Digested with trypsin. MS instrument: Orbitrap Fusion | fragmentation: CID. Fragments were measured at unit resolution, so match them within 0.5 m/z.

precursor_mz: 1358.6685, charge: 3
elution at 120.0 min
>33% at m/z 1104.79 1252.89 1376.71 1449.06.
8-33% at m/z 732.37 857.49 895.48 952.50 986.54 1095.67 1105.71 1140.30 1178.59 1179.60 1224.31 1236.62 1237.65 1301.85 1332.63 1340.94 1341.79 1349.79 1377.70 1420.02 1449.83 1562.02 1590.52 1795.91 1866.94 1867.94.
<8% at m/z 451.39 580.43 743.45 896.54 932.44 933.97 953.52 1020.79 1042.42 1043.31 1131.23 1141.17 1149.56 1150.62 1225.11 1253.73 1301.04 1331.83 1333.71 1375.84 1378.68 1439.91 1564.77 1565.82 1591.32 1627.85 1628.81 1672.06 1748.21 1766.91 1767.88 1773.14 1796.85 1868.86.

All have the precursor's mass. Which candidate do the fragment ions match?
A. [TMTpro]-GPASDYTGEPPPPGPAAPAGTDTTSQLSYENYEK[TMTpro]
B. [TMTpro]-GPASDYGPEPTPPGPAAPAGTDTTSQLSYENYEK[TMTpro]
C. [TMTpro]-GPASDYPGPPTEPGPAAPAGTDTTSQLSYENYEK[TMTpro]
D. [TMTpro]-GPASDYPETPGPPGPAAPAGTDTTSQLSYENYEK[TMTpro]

Selected: B, [TMTpro]-GPASDYGPEPTPPGPAAPAGTDTTSQLSYENYEK[TMTpro]. The b and y ions that match come to 25 for A, 29 for B, 24 for C and 26 for D.

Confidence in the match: firm, 99%
Assignments:
  1104.79 y17^2
  1376.71 b11
  1449.06 y25^2
  1252.89 y21^2
  1178.59 b9
  1377.70 b11 isotope
  1140.30 y18^2
  1866.94 b17
  1224.31 y20^2
  1349.79 y8 or y23^2
  1867.94 b17 isotope
  1590.52 y28^2
  1179.60 b9 isotope
  1236.62 y7
  895.48 b6
  1562.02 y27^2
  732.37 b5
  1095.67 y17-H2O^2
  1420.02 b27^2
  986.54 y5
  952.50 b7
  857.49 y4
  1332.63 y8-NH3
  1795.91 b16
  1237.65 y7 isotope
  1149.56 y6
  1796.85 b16 isotope
  1628.81 b14 isotope
  1627.85 b14
  1672.06 y29^2
  1766.91 y12
  1439.91 y25-H2O^2
  1131.23 y18-H2O^2
  1301.04 y22^2
  1564.77 y10
  1333.71 y8-NH3 isotope
  451.39 y1
  953.52 b7 isotope
  743.45 y3
  1565.82 y10 isotope
  1773.14 y31^2
  933.97 b17^2
  580.43 y2
  896.54 b6 isotope